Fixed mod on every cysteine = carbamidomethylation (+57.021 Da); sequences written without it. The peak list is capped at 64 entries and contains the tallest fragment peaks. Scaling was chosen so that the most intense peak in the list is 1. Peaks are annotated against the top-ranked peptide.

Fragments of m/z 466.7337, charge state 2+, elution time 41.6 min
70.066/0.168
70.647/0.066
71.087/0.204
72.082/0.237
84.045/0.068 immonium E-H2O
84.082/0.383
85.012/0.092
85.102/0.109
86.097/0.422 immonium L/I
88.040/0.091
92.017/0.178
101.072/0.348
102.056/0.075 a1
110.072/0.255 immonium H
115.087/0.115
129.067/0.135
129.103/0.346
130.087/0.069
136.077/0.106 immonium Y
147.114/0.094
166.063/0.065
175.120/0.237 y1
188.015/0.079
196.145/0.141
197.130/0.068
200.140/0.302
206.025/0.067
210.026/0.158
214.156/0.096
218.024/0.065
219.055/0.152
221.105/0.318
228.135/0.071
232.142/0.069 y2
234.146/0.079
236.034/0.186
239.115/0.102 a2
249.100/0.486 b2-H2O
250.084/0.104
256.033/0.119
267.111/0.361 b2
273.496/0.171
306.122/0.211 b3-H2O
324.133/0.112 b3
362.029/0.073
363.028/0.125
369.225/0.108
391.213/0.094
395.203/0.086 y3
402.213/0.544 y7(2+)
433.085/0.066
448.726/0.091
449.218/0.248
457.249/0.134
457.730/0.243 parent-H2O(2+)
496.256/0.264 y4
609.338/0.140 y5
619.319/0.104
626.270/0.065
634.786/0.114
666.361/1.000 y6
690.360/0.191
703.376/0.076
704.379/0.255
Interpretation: EHGLTYGR (0.99)
Modifications: none | Molecular formula: C40H61N13O13 | Error: +1.8 ppm | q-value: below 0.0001 | Observed mass: 931.453 Da

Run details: Protease: trypsin. The instrument was Q Exactive.